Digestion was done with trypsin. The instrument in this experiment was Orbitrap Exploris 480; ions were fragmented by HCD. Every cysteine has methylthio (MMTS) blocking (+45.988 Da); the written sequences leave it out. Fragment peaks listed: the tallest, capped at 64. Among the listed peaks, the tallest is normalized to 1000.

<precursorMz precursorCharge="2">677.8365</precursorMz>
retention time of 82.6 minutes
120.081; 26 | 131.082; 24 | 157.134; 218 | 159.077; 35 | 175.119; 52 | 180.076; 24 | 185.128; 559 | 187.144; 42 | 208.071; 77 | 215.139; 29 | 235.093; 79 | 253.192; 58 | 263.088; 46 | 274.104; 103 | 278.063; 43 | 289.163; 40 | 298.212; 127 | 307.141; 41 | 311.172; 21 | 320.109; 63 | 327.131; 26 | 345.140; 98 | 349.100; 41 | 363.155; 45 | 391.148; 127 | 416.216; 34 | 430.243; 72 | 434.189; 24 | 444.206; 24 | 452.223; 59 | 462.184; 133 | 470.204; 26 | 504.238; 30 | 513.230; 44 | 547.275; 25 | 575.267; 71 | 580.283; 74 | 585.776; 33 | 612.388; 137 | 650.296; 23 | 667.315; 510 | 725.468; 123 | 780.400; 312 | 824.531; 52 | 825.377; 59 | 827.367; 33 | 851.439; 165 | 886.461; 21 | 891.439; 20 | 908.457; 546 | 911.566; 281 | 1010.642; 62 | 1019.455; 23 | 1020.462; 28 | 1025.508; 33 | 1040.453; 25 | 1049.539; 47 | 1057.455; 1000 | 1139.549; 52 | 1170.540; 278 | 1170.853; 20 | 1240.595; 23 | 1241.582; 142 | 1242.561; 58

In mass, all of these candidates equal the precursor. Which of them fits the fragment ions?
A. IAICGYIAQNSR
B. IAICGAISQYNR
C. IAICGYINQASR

Choice B (IAICGAISQYNR). The matched b and y ions number 10 for A, 15 for B and 10 for C.

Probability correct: 0.99
Interpreted peaks: a2 at 157.134, y1 at 175.119, b2 at 185.128, internal-IC-CO at 235.093, internal-IC at 263.088, internal-CGA at 278.063, y2 at 289.163, b3 at 298.212, internal-ICG at 320.109, internal-AICG at 391.148, y3 at 452.223, a6 at 547.275, b6 at 575.267, y4 at 580.283, y10(2+) at 585.776, y5 at 667.315, y6 at 780.400, y7 at 851.439, y8-NH3 at 891.439, y8 at 908.457, y9 at 1057.455, y10 at 1170.540, y11 at 1241.582
Likely co-fragmented peptide: SADAVSVIPVLQR [z=2] - b2 at 159.077, b3 at 274.104, b4 at 345.140, b5 at 444.206, y6 at 725.468, y7 at 824.531, y8 at 911.566, y9 at 1010.642